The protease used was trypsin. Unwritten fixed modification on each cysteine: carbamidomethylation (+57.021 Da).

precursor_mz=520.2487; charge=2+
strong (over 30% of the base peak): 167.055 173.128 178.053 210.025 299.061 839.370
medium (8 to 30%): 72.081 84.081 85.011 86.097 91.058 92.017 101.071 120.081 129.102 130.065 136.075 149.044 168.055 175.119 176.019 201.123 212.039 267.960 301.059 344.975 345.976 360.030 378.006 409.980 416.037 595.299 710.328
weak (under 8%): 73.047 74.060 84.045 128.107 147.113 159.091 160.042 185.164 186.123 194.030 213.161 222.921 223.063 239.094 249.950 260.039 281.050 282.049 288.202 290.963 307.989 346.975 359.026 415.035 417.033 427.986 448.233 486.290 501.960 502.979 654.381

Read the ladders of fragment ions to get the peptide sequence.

For precursor m/z 520.2487 and charge 2+: neutral mass 1038.483 Da.

Series: y; read from: C-terminus; start: water plus a proton (19.018):
y1 175.119: +156.101 = R
y2 288.202: +113.083 = L/I
y3 448.233: +160.031 = C(+57.02)
y4 595.299: +147.066 = F
y5 710.328: +115.029 = D
y6 839.370: +129.042 = E
From the last y ion to the intact peptide (MH+): 200.12 = possibly L/I + S, or T + V

Partial sequence: <gap 200.12>EDFCLR. L stands for leucine or isoleucine, which have the same mass.

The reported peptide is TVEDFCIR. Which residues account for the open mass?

The gap of 200.12 is TV, calculated 200.116.
Whole peptide: calculated 1038.480 Da, measured 1038.483.

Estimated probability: 99%
Explained peaks:
72.081,immonium V
74.060,a1
84.045,immonium E-H2O
86.097,immonium L/I
120.081,immonium F
173.128,a2
175.119,y1
201.123,b2
288.202,y2
448.233,y3
595.299,y4
710.328,y5
839.370,y6